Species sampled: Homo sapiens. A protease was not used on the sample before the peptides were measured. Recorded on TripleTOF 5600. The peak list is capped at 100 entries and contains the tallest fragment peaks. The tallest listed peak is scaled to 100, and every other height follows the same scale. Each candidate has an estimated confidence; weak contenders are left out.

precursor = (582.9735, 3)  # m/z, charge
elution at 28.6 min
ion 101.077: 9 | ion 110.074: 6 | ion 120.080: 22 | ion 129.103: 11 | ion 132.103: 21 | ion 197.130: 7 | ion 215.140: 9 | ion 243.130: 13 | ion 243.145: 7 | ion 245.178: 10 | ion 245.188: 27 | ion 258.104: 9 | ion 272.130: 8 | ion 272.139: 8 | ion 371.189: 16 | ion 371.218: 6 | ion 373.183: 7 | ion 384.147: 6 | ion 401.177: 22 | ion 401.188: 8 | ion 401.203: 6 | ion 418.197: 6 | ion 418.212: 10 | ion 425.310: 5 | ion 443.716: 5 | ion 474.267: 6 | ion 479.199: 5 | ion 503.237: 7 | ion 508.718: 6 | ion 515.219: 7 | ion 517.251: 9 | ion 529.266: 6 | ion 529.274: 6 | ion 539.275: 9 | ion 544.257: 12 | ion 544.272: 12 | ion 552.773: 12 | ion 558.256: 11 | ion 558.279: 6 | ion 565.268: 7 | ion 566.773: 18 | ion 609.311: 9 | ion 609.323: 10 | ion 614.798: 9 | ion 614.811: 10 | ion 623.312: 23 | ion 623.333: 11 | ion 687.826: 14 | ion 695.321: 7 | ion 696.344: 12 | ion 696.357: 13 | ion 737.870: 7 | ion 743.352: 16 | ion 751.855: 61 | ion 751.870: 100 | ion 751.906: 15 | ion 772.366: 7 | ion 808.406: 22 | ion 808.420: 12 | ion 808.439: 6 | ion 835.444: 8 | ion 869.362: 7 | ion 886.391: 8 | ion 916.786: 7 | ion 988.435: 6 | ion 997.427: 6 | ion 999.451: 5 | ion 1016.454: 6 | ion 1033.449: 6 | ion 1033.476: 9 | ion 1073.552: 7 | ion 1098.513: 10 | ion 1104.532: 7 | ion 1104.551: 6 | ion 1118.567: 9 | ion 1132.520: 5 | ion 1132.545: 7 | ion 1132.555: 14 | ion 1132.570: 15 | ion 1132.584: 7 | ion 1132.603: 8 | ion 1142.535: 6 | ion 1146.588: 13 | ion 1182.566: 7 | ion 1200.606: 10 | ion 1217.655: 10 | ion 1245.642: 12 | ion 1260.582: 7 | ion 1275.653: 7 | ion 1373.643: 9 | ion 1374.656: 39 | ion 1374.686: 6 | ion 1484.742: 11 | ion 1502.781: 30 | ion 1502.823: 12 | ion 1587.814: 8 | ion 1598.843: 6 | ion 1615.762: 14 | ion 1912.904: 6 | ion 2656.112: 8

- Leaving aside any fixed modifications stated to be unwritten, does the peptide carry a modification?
  No, none to report.

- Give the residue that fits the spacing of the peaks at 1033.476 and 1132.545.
  The residue matching the gap of 99.069 is valine (V), residue mass 99.068.

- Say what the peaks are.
  120.080: immonium F
132.103: y1
245.188: y2
272.139: b2
371.189: int LEQ
373.183: a3
384.147: b3-NH3
401.177: b3
443.716: b7++
474.267: int NFVL
508.718: b8-NH3++
517.251: b8++
529.274: b4
558.256: b9-NH3++
566.773: b9++
614.798: b10-NH3++
623.312: b10++
687.826: b11++
743.352: b12-NH3++
751.870: b12++
772.366: b6
808.406: b13++
869.362: b7-NH3
886.391: b7
1016.454: b8-NH3
1033.476: b8
1104.551: a9
1132.545: b9
1200.606: y10-H2O
1245.642: b10
1374.656: b11
1484.742: b12-H2O
1502.781: b12
1587.814: a13
1598.843: b13-NH3
1615.762: b13

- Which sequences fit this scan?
  RDEKENNFVLEQLL
Confidence in the match: very strong, 99%

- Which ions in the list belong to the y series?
  y1 and y2.